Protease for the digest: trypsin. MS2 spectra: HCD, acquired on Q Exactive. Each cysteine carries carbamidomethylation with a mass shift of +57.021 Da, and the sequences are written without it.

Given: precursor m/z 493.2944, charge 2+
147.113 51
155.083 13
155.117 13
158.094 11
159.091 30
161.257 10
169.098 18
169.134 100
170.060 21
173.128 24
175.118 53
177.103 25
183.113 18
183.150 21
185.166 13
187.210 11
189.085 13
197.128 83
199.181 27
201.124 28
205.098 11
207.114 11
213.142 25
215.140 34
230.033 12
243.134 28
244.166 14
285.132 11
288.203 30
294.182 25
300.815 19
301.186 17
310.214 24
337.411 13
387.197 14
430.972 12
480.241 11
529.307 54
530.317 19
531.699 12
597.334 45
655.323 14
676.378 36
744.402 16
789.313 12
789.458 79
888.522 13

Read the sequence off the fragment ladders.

Precursor neutral mass is 984.574 Da (m/z 493.2944, charge state 2+).

Starting from water plus a proton (19.018), the y series reads from the C-terminus:
y1 175.118: +156.100 = R
y2 288.203: +113.085 = L/I
y(n) 529.307: +241.104 = residues left unassigned
y(n) 676.378: +147.071 = F
y(n) 789.458: +113.080 = L/I
y(n) 888.522: +99.064 = V
Final y -> MH+: 97.06 = P

b series, read from the N-terminus, starting from a proton (1.007):
b2 197.128: +196.121 = a gap that could be P + V
b3 310.214: +113.086 = L/I

Together the steps give PVLF[gap 241.104]LR, with each open stretch written as its mass. Any L could be I.

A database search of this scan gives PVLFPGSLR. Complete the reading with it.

- PGS: calculated 241.106, observed 241.104
The peptide's calculated mass is 984.576 Da.

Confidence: 99%
Ion assignments: y1-NH3 (158.094) | a2 (169.134) | internal SL-CO (173.128) | y1 (175.118) | internal SL-H2O (183.113) | b2 (197.128) | internal SL (201.124) | y2 (288.203) | b3 (310.214) | y5 (529.307) | y6 (676.378) | y7 (789.458) | y8 (888.522)